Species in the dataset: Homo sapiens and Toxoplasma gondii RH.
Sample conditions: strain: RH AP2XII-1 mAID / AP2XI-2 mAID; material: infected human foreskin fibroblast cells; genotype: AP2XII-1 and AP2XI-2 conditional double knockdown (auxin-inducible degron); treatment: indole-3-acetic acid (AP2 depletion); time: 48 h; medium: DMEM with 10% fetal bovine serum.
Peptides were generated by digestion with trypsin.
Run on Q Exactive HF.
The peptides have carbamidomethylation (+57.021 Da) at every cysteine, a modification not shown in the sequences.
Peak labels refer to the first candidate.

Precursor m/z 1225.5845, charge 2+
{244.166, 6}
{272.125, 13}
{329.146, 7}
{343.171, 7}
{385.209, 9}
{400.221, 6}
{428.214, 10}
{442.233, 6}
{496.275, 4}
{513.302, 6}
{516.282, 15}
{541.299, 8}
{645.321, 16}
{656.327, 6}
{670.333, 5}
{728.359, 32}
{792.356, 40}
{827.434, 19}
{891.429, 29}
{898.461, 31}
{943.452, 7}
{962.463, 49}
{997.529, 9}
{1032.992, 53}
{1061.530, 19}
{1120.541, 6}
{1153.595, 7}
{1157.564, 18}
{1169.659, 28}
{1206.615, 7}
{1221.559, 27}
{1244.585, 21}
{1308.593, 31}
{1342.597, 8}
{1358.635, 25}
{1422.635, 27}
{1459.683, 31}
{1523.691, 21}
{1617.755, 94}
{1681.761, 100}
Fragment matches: y2 244.17, b3 272.13, internal VGID 385.21, a5 400.22, b5 428.21, y4-NH3 442.23, a6 513.30, y5 516.28, b6 541.30, y6 645.32, b7 656.33, y7-CH4SO 728.36, y7 792.36, y8 891.43, y9-CH4SO 898.46, y9 962.46, y10-CH4SO 997.53, y10 1061.53, y11-CH4SO 1157.56, y11 1221.56, y12 1308.59, y13-CH4SO 1358.64, y13 1422.64, y14-CH4SO 1459.68, y14 1523.69, y16-CH4SO 1617.76, y16 1681.76
Ranking:
  GDVVGIDLGTTNSCVAVM(ox)EGSQPK: almost certain, 99%
Formula: C100H168N28O39S2
Precursor mass error: +3.2 ppm
Cleavages seen: 16 of 23
Protein: Heat shock protein (BN1205_000570, B6KHU4)
Organism: Toxoplasma gondii
Order not shown by the fragments: G1-V3, V4-G5, G9-T10, G20-Q22, P23-K24